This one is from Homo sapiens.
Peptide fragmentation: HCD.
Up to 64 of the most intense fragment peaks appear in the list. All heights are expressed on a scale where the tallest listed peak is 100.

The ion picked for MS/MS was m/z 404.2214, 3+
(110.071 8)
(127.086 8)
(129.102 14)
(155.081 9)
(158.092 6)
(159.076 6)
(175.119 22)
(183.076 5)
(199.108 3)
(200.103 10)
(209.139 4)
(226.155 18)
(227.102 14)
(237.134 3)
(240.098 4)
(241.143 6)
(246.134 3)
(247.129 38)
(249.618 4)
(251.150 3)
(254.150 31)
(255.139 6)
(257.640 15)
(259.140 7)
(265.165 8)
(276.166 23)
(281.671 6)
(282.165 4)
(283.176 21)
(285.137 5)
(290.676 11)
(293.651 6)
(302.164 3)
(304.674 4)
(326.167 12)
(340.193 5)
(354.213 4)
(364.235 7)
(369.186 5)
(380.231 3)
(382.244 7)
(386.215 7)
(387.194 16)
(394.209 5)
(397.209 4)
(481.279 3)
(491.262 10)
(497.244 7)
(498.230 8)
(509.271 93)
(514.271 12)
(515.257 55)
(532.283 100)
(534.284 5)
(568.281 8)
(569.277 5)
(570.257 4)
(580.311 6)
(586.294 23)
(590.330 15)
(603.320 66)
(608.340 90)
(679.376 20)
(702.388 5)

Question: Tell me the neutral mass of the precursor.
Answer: Multiplying (m/z − 1.00728) by 3 gives a neutral mass of 1209.642 Da.

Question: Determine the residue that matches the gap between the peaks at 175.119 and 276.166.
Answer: Measured gap 101.047 versus residue mass 101.048: a match to threonine (T).

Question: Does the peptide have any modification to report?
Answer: No, none to report.

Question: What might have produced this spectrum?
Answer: GPKPEVAQQTR, confident, 99%

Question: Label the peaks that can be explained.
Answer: 127.086 a2; 155.081 b2; 158.092 y1-NH3; 175.119 y1; 199.108 PE-CO internal; 200.103 AQ internal; 226.155 PK internal; 227.102 PE internal; 246.134 b5-H2O 2+; 255.139 b5 2+; 257.640 y4-H2O 2+; 259.140 y2-NH3; 265.165 b3-H2O; 276.166 y2; 283.176 b3; 293.651 y5-NH3 2+; 302.164 y5 2+; 304.674 b6 2+; 340.193 b7 2+; 380.231 b4; 386.215 y3-H2O; 397.209 PEVA internal; 481.279 a5; 491.262 b5-H2O; 509.271 b5; 514.271 y4-H2O; 515.257 y4-NH3; 532.283 y4; 586.294 y5-NH3; 590.330 b6-H2O; 603.320 y5; 608.340 b6; 679.376 b7; 702.388 y6

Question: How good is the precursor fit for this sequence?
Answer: Using the theoretical m/z of 404.2228, one obtains an error of -3.5 ppm.

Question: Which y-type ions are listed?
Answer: y1, y2, y4, y5 and y6.

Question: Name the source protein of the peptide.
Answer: Coatomer subunit alpha (COPA, P53621), residues 1132 to 1142.

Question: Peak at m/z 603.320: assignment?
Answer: The peak at m/z 603.320 belongs to y5, i.e. the last 5 residues (AQQTR), charge 1+.